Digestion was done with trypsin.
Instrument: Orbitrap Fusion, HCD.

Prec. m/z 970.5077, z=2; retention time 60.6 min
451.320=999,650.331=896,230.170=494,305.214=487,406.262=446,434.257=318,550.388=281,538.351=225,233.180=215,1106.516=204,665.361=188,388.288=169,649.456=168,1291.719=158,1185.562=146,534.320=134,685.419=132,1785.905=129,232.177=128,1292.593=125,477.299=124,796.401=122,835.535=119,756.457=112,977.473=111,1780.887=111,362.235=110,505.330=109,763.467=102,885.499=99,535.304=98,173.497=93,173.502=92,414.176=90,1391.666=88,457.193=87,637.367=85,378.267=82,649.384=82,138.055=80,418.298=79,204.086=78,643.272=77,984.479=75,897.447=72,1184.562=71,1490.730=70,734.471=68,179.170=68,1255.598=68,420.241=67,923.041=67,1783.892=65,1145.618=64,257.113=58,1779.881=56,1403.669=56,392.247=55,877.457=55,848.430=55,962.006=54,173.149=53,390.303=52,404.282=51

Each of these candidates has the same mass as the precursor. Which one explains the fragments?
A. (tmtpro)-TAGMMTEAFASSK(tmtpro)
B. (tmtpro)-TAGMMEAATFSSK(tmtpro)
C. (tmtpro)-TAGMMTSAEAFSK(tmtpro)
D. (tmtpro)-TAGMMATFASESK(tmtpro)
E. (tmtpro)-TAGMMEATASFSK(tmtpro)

It's C: (tmtpro)-TAGMMTSAEAFSK(tmtpro). b and y ions with a match: 8 for A, 7 for B, 14 for C, 7 for D and 9 for E.

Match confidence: 99%
What each peak is: 451.320 (y(1)); 305.214 (whole tag); 406.262 (b(1)); 538.351 (y(2)); 665.361 (b(4)); 534.320 (b(3)); 685.419 (y(3)); 477.299 (b(2)); 796.401 (b(5)); 756.457 (y(4)); 885.499 (y(5)); 637.367 (a(4)); 378.267 (a(1)); 984.479 (b(7)); 897.447 (b(6)); 1184.562 (b(9)); 1255.598 (b(10))
Likely co-fragmented peptide: (tmtpro)-ETDPTEEWVVK(tmtpro)/2 at m/z 971.02, with 535.304 (b(2)); 550.388 (y(2)); 649.456 (y(3)); 650.331 (b(3)); 835.535 (y(4)); 848.430 (b(5)); 977.473 (b(6)); 1106.516 (b(7)); 1291.719 (y(8)); 1292.593 (b(8)); 1391.666 (b(9)); 1490.730 (b(10))